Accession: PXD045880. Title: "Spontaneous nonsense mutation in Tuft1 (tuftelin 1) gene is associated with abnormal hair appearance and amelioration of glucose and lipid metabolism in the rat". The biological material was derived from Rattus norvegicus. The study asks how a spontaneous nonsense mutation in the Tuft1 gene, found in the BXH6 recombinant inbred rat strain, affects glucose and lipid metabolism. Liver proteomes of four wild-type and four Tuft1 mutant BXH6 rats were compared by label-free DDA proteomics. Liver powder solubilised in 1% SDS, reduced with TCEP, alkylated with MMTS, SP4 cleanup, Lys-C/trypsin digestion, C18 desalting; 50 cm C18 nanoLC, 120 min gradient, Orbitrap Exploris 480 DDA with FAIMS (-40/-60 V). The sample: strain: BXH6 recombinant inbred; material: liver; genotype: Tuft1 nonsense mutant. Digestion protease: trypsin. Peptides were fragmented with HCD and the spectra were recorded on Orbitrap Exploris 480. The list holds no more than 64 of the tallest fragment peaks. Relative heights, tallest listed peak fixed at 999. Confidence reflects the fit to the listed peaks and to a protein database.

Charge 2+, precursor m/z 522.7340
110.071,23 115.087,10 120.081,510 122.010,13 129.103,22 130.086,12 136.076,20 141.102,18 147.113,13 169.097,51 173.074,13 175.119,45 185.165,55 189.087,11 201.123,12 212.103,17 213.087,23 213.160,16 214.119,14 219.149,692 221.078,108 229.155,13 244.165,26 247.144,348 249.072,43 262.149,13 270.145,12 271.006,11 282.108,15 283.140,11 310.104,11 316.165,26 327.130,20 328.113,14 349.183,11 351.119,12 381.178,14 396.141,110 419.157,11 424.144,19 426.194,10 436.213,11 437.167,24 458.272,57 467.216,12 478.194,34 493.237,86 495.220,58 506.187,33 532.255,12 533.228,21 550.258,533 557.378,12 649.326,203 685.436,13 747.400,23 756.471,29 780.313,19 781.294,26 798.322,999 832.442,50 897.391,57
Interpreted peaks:
175.119 → y1
262.149 → y2
349.183 → y3
436.213 → y4
493.237 → y5
550.258 → y6
649.326 → y7
798.322 → y8
897.391 → y9
247.144 → b2
396.141 → b3
533.228 → y6-NH3
316.165 → y7-H2O++
780.313 → y8-H2O
781.294 → y8-NH3
219.149 → a2
214.119 → internal VGG
221.078 → internal VC(mmts)-CO
249.072 → internal VC(mmts)
120.081 → imm F
ID: FVC(mmts)VGGSSSR (prob. 0.99)
Chemical formula: C42H69N13O14S2
Calculated monoisotopic mass: 1043.4528 Da
Mass error: +0.6 ppm
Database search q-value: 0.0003
Protein match: Uridine phosphorylase (Upp1, Q499V1)